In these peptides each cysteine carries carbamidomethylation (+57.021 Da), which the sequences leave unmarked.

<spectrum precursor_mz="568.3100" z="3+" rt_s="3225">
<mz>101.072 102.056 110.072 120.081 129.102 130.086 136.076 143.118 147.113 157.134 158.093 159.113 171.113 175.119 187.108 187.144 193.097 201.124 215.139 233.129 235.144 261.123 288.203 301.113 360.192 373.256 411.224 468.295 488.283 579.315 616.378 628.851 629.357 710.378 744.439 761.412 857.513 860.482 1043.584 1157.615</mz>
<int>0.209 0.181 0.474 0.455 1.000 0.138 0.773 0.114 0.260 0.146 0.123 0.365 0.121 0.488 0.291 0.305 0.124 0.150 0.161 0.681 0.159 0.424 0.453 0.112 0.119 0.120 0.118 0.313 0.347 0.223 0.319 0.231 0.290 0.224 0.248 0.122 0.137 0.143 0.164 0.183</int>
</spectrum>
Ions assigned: y1 +R 175.119, y2 +I 288.203, y4 +AE 488.283, y5 +K 616.378, y6 +Q 744.439, y7 +I 857.513, y9 +GE 1043.584, y10 +N 1157.615, y10++ 579.315, y11++ +V 628.851, y12++ +Y 710.378, b2 +VS 187.108, y1-NH3 158.093, a2 159.113, int PY-CO 233.129, int PY 261.123, int NGE 301.113, int PYV 360.192, imm Q 101.072, imm E 102.056, imm Y 136.076, y11++ M+1 629.357
Top hit: VSPYVNGEIQKAEIR
ID confidence: near certain
Modifications: none
Monoisotopic mass: 1701.9050 Da
Mass error: +1.9 ppm
Matched intensity: 60%
Bonds covered: 11 of 14
Source protein: Interferon-induced 35 kDa protein (IFI35, P80217)
Location: 211-225

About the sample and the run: The sample was obtained from Homo sapiens. The sample: material: peripheral blood mononuclear cells; treatment: untreated control; extract: cytoplasmic proteins; method: LC-MS/MS, Q Exactive. The protease used was trypsin. The experiment used HCD for fragmentation.